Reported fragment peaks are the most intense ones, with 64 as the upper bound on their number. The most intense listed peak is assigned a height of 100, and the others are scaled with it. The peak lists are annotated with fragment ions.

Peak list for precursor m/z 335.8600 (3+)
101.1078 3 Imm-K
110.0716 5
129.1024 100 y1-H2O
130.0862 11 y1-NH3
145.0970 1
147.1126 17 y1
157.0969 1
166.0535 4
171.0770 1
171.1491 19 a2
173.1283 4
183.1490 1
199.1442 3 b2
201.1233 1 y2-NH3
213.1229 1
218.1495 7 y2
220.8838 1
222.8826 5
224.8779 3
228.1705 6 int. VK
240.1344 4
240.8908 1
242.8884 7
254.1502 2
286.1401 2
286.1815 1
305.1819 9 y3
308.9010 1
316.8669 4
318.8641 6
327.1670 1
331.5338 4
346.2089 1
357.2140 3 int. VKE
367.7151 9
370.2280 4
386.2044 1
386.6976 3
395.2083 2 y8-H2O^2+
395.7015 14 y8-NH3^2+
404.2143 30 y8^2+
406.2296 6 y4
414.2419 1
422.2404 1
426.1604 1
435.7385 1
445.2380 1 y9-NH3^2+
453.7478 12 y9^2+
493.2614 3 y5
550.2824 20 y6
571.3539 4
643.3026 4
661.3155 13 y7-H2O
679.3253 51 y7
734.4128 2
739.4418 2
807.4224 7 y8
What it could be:
* VVKEGSTSAK (confidence 0.99)
Mods: none
Monoisotopic mass: 1004.5502 Da
Bonds covered: 9 of 9
Source protein: Probable E3 ubiquitin-protein ligase HERC1 (HERC1, Q15751)
Taxon: Homo sapiens
Neutral mass: 1004.558 Da

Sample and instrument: Source species: Homo sapiens. The sample: strain: SUP-B15; material: cells; extract: HLA class I bound peptides (immunoprecipitation); method: Q Exactive. Acquired with HCD fragmentation.